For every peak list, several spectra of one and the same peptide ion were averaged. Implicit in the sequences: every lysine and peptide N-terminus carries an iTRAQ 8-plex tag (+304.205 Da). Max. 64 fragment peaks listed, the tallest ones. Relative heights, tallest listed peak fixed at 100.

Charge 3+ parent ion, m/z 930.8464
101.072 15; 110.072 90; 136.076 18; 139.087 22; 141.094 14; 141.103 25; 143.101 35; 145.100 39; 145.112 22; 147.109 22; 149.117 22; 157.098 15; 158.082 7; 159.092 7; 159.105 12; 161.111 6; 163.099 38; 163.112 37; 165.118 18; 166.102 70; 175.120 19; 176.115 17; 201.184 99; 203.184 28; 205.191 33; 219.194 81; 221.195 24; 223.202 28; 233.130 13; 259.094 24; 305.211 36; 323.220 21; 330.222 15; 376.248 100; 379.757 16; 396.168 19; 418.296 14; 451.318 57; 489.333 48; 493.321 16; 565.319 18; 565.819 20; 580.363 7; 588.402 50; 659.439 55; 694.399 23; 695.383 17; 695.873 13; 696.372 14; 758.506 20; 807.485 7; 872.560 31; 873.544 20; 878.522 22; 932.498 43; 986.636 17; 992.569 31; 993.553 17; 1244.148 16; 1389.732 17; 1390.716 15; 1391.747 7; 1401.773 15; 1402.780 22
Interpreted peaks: y1 +K (451.32), y2 +E (580.36), y3 +N (694.40), y4 +L (807.49), y5 +A (878.52), y6 +N (992.57), y7++ +H (565.32), y9 +PY (1389.73), y9++ (695.38), b1 +A (376.25), b2 +L (489.33), b3 +V (588.40), b4 +A (659.44), b5 +V (758.51), b6 +N (872.56), b11 (1401.77), immonium H (110.07), immonium Y (136.08), whole tag (305.21), y7++ isotope (565.82), y9++ isotope (695.87), y9++ 2nd isotope (696.37), y9 isotope (1390.72), b11 isotope (1402.78)
Candidates: {"ALVAVNLASEEPYHNALNEK": "99%"}
Modified residues: only the fixed ones
Molecular formula: C110[13C]14H200N32[15N]2O38
Intensity explained: 42%
Bonds covered: 14 of 19
From protein: Universal stress protein E (uspE, P0AAC0)

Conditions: The sample was sourced from Escherichia coli. The experiment used HCD for fragmentation.